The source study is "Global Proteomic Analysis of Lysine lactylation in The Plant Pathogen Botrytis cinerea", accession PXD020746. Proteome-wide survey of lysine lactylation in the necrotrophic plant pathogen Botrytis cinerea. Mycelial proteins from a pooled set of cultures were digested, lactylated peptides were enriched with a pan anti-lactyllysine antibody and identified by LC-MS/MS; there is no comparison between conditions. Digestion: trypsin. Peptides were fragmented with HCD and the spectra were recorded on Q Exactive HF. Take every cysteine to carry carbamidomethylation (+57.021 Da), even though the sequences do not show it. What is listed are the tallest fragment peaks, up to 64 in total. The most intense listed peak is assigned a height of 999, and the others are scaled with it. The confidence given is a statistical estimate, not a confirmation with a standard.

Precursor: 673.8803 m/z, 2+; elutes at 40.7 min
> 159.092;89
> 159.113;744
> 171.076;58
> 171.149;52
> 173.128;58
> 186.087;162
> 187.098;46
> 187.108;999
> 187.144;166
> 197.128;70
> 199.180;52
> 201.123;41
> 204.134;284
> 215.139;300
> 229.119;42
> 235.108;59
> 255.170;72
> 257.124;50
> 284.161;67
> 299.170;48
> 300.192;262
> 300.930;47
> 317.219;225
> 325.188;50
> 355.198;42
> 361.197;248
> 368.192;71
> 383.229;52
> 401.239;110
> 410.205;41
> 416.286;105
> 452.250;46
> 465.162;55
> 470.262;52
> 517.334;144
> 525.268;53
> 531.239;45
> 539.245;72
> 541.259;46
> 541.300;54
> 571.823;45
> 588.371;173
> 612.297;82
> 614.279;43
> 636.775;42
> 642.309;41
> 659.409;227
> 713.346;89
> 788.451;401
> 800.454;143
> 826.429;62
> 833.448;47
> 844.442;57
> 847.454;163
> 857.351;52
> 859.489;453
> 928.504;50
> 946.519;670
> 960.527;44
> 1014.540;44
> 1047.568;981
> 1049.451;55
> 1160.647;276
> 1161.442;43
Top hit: SVITSAEAATVIGK
Assignment confidence: 0.99
Mods: none | Calculated mass: 1345.7453 Da | Explained intensity: 73% | Bond coverage: 11 of 13
Labelled peaks: 204.134 is y2 +GK, 317.219 is y3 +I, 416.286 is y4 +V, 517.334 is y5 +T, 588.371 is y6 +A, 659.409 is y7 +A, 788.451 is y8 +E, 859.489 is y9 +A, 946.519 is y10 +S, 1047.568 is y11 +T, 1160.647 is y12 +I, 187.108 is b2 +SV, 300.192 is b3 +I, 401.239 is b4 +T, 928.504 is y10-H2O, 571.823 is y12-H2O++, 383.229 is b4-H2O, 470.262 is b5-H2O, 541.300 is b6-H2O, 159.113 is a2, 173.128 is int TV-CO, 187.144 is int IT-CO, 197.128 is int IT-H2O, 201.123 is int TV, 215.139 is int IT